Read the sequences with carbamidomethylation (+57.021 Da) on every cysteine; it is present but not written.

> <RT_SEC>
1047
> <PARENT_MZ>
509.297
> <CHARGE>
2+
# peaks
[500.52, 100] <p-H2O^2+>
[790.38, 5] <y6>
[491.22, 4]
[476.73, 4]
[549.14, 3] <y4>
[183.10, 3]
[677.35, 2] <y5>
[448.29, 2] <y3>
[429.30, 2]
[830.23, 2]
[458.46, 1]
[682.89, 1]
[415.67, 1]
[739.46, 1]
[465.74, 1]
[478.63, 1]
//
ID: QVIKTWSR
Certainty: confident
Modified residues: none
Chemical formula: C46H76N14O12
Calculated monoisotopic mass: 1016.5767 Da
Backbone bonds with an ion: 4 of 7
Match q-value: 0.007
Species: Trichococcus patagoniensis
Neutral mass: 1016.579 Da
Order not shown by the fragments: Q1-V2, W6-R8

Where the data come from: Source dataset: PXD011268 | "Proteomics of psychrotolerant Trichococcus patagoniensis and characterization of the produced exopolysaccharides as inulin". The sample analysed here came from Trichococcus patagoniensis. Experimental condition: strain: DSM 18806T; material: cells; treatment: growth at 30 °C; extract: French press lysate, in-gel tryptic digest; fraction: gel slice d. Digestion enzyme: trypsin. The instrument in this experiment was LTQ Orbitrap; ions were fragmented by CID. Fragment m/z values are accurate only to about 0.5.